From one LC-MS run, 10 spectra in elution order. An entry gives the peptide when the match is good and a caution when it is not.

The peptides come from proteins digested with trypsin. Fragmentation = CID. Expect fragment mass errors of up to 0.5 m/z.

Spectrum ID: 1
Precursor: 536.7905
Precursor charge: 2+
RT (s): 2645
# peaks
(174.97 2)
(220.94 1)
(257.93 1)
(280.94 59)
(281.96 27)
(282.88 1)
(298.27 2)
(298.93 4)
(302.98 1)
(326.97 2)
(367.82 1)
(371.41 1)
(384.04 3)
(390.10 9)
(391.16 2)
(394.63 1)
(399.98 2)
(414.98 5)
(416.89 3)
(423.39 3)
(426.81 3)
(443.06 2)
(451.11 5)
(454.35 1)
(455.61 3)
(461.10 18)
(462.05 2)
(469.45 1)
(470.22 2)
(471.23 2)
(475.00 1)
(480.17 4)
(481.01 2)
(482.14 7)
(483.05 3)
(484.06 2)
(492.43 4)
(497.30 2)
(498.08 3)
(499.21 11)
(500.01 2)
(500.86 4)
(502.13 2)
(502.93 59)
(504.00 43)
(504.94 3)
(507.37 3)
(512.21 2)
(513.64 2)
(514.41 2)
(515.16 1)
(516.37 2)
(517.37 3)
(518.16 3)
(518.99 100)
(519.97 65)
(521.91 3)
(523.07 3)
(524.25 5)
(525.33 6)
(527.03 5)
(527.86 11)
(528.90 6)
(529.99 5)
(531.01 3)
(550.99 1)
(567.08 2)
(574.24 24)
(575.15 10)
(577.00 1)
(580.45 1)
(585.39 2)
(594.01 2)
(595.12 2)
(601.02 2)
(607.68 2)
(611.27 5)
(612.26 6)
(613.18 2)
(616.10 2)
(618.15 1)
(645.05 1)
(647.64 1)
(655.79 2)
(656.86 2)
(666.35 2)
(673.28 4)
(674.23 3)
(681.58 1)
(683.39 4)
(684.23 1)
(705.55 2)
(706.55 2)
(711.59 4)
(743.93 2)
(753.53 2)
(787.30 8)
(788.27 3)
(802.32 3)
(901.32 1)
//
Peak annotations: 390.10 (y3 +SQR); 461.10 (y4 +A); 574.24 (y5 +I); 673.28 (y6 +V); 787.30 (y7 +N); 499.21 (b5); 612.26 (b6 +I); 683.39 (b7 +A); 482.14 (b5-NH3); 666.35 (b7-NH3); 527.86 (precursor-H2O++); 391.16 (y3 iso1); 462.05 (y4 iso1); 483.05 (b5-NH3 iso1); 575.15 (y5 iso1); 613.18 (b6 iso1); 684.23 (b7 iso1); 788.27 (y7 iso1)
Peptide: N(deam)GINVIASQR
Confidence in the match: possible, 60%
Runners-up: NGIN(deam)VIASQR (unlikely, 35%)
The peaks do not settle the modification site.
Observed mass: 1071.566 Da

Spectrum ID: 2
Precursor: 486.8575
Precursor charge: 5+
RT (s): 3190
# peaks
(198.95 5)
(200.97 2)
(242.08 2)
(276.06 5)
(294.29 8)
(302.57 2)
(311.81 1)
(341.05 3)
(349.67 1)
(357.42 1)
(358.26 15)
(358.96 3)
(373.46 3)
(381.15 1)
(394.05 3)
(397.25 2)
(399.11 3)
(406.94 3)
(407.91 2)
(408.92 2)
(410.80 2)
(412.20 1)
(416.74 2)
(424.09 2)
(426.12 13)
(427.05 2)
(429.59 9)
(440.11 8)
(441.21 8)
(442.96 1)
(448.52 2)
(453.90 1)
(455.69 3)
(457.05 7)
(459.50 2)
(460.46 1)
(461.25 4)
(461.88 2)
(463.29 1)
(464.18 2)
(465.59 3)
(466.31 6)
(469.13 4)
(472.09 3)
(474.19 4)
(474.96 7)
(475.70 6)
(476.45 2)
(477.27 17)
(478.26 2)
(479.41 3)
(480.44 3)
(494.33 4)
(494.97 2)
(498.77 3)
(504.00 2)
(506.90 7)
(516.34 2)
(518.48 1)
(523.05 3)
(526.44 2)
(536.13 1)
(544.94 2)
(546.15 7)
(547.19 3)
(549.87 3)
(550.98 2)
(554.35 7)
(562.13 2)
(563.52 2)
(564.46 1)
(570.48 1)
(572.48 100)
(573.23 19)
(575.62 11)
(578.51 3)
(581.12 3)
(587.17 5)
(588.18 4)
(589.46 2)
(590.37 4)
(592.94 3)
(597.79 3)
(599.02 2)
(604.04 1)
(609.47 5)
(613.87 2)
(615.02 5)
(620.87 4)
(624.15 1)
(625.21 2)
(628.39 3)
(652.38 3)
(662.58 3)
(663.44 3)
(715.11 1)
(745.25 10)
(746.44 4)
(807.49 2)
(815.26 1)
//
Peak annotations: 572.48 (y14+++); 341.05 (b3 +RAL); 440.11 (b4 +V); 587.17 (b5 +F); 358.26 (b6++ +Q)
Peptide: RALVFQPVTELKDQTDFEHR with an M+1 precursor
Confidence in the match: probable, 90%
Observed mass: 2429.251 Da (M+1 peak)

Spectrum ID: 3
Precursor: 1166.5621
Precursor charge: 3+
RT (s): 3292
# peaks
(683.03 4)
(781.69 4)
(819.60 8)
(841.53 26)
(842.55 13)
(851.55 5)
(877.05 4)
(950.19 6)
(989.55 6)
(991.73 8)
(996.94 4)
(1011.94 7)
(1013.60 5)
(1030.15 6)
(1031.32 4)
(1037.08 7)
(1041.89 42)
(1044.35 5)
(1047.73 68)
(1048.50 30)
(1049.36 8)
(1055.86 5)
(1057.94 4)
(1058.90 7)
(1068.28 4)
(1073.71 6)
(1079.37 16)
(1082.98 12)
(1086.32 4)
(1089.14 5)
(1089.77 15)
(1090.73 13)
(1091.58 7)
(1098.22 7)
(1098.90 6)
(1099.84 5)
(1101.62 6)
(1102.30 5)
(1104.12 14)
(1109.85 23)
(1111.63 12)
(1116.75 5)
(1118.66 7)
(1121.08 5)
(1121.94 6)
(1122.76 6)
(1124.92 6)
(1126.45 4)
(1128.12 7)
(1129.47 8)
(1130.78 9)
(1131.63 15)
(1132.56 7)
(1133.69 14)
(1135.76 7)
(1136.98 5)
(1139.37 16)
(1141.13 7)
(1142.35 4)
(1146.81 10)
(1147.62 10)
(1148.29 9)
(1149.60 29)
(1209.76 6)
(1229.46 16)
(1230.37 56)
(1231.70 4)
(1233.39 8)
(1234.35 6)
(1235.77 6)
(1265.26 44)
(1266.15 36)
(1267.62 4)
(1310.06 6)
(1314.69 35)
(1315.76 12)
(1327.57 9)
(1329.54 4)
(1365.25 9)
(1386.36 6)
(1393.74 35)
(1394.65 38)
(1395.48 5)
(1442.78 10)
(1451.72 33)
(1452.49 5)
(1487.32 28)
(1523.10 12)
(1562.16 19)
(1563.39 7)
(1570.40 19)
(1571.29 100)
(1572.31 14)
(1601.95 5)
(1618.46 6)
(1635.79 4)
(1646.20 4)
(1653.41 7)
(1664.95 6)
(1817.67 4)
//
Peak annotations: 1327.57 (y12); 1149.60 (y20++); 1229.46 (y21++ +C(cam)); 1265.26 (y22++ +A); 1314.69 (y23++ +V); 1365.25 (y24++ +T); 1393.74 (y25++ +G); 991.73 (y27+++ +AD); 1047.73 (y29+++ +PA); 1109.85 (y31+++ +GE); 1233.39 (b24++); 1618.46 (b31++); 1013.60 (y9-H2O); 1664.95 (y15-NH3); 841.53 (y15++ or a10)
Peptide: VAGEPAADGTVAC(cam)PC(cam)C(cam)QAPTRPQALSTNLQLSR with an M+1 precursor
Confidence in the match: unlikely, 30%
Observed mass: 3496.664 Da (M+1 peak)

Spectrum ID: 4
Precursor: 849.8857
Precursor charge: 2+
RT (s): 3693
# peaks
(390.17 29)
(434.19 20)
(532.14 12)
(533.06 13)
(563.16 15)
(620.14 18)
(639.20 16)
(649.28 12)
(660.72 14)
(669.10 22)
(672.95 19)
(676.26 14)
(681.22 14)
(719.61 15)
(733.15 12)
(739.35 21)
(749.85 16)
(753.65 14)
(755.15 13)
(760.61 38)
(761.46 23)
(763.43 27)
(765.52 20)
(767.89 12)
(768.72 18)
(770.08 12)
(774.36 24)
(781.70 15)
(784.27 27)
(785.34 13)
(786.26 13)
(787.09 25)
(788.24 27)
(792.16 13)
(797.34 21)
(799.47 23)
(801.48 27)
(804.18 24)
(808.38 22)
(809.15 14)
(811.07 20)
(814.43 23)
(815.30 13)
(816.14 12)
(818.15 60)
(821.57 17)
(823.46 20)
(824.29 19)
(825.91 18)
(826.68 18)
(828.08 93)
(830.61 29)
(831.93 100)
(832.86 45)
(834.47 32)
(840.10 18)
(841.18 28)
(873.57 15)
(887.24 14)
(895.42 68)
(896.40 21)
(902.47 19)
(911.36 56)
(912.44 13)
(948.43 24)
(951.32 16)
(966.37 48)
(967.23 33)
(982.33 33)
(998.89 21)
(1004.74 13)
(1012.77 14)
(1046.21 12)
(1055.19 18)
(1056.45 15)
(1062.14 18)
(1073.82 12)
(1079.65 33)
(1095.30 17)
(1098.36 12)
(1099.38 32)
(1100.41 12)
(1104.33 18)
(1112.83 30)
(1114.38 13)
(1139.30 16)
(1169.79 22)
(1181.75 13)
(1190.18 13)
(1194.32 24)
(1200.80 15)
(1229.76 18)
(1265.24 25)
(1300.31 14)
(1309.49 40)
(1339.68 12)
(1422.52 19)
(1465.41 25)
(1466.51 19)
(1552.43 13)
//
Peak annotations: 434.19 (y4); 563.16 (y5 +E); 808.38 (y7 +NM); 895.42 (y8 +S); 966.37 (y9 +A); 1079.65 (y10 +L); 1194.32 (y11 +D); 1309.49 (y12 +D); 1422.52 (y13 +I); 390.17 (b3 +M(ox)EI); 620.14 (b5 +DD); 733.15 (b6 +L); 804.18 (b7 +A); 1265.24 (b11); 1465.41 (b13 +TV); 1552.43 (b14 +S); 676.26 (y6-H2O); 896.40 (y8 iso1); 967.23 (y9 iso1); 1466.51 (b13 iso1)
Peptide: M(ox)EIDDLASNMETVSK
Confidence in the match: likely, 80%
Runners-up: M(ox)EIN(deam)DLASNMETVSK (unlikely, 10%)
Different peptides fit this precursor.
Observed mass: 1697.757 Da

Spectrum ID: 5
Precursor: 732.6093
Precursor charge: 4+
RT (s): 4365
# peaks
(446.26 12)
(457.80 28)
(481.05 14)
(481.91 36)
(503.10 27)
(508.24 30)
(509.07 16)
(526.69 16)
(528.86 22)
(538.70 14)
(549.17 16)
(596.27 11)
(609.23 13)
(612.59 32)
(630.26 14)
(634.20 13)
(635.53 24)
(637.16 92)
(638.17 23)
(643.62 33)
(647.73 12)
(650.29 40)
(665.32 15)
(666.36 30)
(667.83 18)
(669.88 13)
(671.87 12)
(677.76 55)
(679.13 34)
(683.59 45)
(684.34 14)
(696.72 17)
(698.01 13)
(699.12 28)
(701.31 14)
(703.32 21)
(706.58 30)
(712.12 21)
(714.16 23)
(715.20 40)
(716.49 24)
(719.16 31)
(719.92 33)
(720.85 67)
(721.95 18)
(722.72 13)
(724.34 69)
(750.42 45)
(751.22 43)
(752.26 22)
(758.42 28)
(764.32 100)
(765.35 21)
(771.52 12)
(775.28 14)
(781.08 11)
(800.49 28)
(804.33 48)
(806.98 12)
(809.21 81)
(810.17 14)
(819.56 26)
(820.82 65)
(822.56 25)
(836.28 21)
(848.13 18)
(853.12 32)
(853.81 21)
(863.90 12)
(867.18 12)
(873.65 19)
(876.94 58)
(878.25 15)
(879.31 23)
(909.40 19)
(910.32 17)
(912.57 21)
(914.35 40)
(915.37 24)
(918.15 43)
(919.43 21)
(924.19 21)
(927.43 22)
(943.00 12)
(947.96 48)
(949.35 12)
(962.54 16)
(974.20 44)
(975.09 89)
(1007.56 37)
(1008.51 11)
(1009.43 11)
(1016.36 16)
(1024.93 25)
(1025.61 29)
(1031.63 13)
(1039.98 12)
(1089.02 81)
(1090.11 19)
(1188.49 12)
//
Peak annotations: 637.16 (y4); 750.42 (y5 +I); 878.25 (y6 +Q); 804.33 (y12++); 918.15 (y14++ +LN); 612.59 (y14+++); 853.12 (b15++); 1024.93 (b18++ +NET); 1089.02 (b19++ +Q); 508.24 (y3 or b5); 650.29 (y15+++ or b17+++); 638.17 (y4 iso1)
Peptide: HPN(deam)GTQETILLNHTFNETQIEWFR with an M+1 precursor
Confidence in the match: likely, 70%
Runners-up: HPNGTQETILLNHTFNETQ(deam)IEWFR with an M+1 precursor (unlikely, 15%)
Observed mass: 2926.408 Da (M+1 peak)

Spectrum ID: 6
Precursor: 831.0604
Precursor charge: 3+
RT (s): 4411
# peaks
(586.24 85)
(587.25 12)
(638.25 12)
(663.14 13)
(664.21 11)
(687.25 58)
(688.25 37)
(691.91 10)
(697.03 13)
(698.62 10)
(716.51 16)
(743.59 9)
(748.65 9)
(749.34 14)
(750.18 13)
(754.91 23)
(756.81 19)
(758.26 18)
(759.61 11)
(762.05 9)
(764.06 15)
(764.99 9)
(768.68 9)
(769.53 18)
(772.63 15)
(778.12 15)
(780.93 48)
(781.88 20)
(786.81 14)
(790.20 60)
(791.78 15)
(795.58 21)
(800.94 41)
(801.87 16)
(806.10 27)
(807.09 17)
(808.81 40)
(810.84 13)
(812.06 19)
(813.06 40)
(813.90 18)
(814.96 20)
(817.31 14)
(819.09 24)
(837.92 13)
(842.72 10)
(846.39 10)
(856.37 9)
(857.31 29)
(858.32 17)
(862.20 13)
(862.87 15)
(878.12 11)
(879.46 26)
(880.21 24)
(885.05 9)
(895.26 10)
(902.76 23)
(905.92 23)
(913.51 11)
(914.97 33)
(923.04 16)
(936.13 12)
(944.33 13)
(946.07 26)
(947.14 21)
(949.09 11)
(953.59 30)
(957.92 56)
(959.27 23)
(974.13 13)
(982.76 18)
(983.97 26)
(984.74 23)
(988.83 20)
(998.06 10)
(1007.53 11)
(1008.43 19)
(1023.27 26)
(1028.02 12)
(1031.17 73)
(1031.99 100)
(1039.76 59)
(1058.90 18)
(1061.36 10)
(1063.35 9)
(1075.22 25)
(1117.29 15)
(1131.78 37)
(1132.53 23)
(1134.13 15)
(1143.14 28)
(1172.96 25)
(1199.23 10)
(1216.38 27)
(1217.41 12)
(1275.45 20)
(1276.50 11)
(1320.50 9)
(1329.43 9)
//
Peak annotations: 586.24 (y5); 687.25 (y6 +T); 857.31 (y8 +GL); 1275.45 (y12); 638.25 (y12++); 790.20 (y15++ +FGV); 914.97 (y17++ +SY); 663.14 (b6); 1117.29 (b10); 1216.38 (b11 +V); 846.39 (b16++); 902.76 (b17++ +L); 953.59 (b18++ +T); 1172.96 (b22++); 895.26 (b8-H2O); 808.81 (b15-H2O++); 587.25 (y5 iso1); 858.32 (y8 iso1); 1217.41 (b11 iso1); 1276.50 (y12 iso1)
Peptide: STEECLSYFGVSETTGLTPDQVK
Confidence in the match: probable, 90%
Observed mass: 2490.159 Da

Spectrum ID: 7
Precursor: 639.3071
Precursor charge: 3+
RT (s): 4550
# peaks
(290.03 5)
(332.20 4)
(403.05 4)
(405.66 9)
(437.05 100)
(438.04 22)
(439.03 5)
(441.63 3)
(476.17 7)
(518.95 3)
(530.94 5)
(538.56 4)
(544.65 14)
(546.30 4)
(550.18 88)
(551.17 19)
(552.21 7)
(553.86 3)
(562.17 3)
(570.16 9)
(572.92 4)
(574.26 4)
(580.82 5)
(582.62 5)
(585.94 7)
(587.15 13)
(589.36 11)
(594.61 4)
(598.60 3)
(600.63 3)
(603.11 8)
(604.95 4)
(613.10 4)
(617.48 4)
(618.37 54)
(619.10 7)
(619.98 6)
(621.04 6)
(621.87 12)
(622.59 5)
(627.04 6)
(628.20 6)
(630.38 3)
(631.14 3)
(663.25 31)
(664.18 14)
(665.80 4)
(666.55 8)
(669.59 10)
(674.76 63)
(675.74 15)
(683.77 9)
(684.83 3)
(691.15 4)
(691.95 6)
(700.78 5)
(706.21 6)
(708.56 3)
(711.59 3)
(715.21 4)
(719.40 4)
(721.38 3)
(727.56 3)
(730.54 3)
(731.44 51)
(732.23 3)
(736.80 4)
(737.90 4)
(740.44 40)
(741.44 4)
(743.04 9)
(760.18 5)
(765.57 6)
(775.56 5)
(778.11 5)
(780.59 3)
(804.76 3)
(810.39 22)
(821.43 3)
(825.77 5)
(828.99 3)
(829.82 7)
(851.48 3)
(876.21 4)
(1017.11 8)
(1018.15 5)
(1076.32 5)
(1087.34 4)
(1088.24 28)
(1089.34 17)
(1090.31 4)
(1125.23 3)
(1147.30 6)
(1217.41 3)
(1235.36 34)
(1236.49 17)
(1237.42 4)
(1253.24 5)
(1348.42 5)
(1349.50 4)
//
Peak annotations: 290.03 (y2 +DR); 437.05 (y3 +F); 550.18 (y4 +L); 663.25 (y5 +L); 810.39 (y6 +F); 405.66 (y6++); 570.16 (y9++ +KEA); 700.78 (y11++ +DF); 829.82 (y13++ +Q(deam)E); 631.14 (b5); 778.11 (b6 +F); 683.77 (b11++); 740.44 (b12++ +L); 760.18 (b6-H2O); 1088.24 (b9-H2O); 544.65 (b9-H2O++); 1235.36 (b10-H2O); 618.37 (b10-H2O++); 674.76 (b11-H2O++); 731.44 (b12-H2O++); 438.04 (y3 iso1); 551.17 (y4 iso1); 664.18 (y5 iso1); 1089.34 (b9-H2O iso1); 1236.49 (b10-H2O iso1)
Peptide: EQQ(deam)EDFKEAFLLFDR
Confidence in the match: likely, 65%
Runners-up: EQ(deam)QEDFKEAFLLFDR (unlikely, 30%)
The peaks do not settle the modification site.
Observed mass: 1914.899 Da

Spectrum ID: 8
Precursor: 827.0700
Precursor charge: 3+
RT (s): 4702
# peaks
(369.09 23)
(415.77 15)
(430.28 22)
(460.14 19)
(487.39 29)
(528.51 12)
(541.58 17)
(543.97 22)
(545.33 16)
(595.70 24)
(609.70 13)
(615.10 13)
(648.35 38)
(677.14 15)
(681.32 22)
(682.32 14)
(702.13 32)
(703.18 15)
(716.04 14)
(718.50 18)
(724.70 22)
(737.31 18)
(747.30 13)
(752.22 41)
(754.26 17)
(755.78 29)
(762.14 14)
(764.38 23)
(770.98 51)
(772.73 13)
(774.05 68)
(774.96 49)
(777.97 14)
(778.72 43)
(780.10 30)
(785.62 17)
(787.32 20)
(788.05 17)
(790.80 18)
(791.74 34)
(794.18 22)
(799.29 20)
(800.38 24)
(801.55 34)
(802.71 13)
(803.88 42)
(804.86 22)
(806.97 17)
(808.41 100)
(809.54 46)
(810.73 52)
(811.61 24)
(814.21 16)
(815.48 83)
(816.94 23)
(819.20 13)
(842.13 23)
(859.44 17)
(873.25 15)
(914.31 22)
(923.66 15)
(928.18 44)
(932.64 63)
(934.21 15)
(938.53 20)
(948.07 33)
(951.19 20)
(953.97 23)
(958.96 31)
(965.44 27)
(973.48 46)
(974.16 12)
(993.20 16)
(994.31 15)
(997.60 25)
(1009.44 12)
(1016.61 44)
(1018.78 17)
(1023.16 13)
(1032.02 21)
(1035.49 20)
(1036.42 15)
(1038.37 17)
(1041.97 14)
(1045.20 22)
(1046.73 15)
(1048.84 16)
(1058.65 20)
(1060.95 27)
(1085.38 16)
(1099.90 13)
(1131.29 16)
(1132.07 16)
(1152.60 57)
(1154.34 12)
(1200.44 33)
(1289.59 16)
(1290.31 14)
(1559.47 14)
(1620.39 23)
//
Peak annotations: 859.44 (y8); 973.48 (y9 +N); 430.28 (b5); 595.70 (b13++); 810.73 (b17++); 932.64 (b19++ +PF); 1032.02 (b21++ +AQ); 1152.60 (b24++ +GAL); 801.55 (b17-H2O++); 958.96 (b20-H2O++); 1023.16 (b21-H2O++); 487.39 (b6 or y9++); 1060.95 (y21++ or b22++)
Peptide: VSN(deam)GAGSMSVSLVADENPFAQGALR with an M+1 precursor
Confidence in the match: likely, 70%
Runners-up: VSNGAGSMSVSLVADEN(deam)PFAQGALR with an M+1 precursor (unlikely, 15%)
Observed mass: 2478.188 Da (M+1 peak)

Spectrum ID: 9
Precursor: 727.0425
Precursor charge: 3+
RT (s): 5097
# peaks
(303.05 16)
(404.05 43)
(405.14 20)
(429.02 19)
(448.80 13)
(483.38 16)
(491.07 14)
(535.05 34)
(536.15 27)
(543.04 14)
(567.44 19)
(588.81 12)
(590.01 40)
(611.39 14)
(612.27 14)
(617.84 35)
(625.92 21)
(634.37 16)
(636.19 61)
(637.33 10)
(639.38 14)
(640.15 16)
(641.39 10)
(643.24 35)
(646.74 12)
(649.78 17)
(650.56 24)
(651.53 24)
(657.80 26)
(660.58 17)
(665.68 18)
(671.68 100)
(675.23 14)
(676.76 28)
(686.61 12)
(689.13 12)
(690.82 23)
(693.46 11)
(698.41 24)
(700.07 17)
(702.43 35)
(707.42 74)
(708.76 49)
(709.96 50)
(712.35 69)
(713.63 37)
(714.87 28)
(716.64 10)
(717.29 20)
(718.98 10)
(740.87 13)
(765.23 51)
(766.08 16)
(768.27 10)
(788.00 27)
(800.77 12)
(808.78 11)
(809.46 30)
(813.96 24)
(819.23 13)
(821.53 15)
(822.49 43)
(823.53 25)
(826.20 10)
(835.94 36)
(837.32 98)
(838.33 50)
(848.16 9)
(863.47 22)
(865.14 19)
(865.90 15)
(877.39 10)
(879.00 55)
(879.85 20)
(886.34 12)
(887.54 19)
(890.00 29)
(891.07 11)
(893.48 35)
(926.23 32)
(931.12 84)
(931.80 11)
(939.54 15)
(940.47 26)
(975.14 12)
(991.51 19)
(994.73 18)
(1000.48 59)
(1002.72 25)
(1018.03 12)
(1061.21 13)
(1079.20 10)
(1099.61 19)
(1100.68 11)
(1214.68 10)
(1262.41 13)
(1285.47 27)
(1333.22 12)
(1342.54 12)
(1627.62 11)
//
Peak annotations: 303.05 (y2 +QR); 404.05 (y3 +T); 535.05 (y4 +M); 636.19 (y5 +T); 765.23 (y6 +E); 590.01 (y11++); 837.32 (b8); 1000.48 (b9 +Y); 1099.61 (b10 +V); 1285.47 (b12 +DA); 643.24 (b12++); 1342.54 (b13 +G); 707.42 (b14++ +A); 822.49 (b16++ +ET); 819.23 (y7-NH3); 634.37 (b12-H2O++); 698.41 (b14-H2O++); 879.00 (b17-H2O++); 671.68 (b13++ or y12++); 637.33 (y5 iso1); 766.08 (y6 iso1); 838.33 (b8 iso1); 1100.68 (b10 iso1)
Peptide: IGQ(deam)PTLLLYVDAGAETMTQR with an M+1 precursor
Confidence in the match: probable, 90%
Observed mass: 2178.106 Da (M+1 peak)

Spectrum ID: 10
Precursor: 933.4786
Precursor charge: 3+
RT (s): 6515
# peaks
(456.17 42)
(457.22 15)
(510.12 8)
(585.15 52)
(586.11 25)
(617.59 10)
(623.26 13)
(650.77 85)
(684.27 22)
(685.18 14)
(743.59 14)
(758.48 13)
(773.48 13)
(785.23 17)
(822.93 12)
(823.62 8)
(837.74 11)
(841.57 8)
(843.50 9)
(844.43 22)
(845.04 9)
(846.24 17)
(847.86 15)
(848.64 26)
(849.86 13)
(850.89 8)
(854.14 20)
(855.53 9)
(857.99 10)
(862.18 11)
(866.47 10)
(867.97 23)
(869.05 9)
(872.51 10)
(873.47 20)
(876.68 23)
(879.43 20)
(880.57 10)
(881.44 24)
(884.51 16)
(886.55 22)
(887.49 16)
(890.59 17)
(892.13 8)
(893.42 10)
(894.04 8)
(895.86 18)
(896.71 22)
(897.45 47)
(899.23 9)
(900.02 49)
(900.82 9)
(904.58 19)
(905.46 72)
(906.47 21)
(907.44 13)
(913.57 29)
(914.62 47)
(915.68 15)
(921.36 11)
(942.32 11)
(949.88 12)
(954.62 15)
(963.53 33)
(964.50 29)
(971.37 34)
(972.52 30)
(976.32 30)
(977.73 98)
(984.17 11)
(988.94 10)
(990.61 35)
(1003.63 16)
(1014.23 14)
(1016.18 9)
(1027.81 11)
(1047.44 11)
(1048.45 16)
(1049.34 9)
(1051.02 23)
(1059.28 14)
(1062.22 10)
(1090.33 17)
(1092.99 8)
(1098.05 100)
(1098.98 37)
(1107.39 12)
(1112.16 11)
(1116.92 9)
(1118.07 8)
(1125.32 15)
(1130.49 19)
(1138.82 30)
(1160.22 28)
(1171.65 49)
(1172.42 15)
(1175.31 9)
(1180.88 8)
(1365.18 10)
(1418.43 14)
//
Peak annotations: 456.17 (y4); 585.15 (y5 +E); 684.27 (y6 +V); 785.23 (y7 +T); 872.51 (y8 +S); 971.37 (y9 +V); 650.77 (y12++ +QSI); 963.53 (b17++); 1098.05 (b20-H2O++); 1107.39 (b10-NH3 or b20++); 1171.65 (y11 or b21++); 457.22 (y4 iso1); 586.11 (y5 iso1)
Peptide: VFQSNANYAENFIQSIVSTVEPALR with an M+1 precursor
Confidence in the match: possible, 45%
Runners-up: VFQSNANYAENFIQ(deam)SIVSTVEPALR (unlikely, 20%); VFQSNANYAEN(deam)FIQSIVSTVEPALR (unlikely, 10%); VFQSNAN(deam)YAENFIQSIVSTVEPALR (unlikely, 10%)
Observed mass: 2797.414 Da (M+1 peak)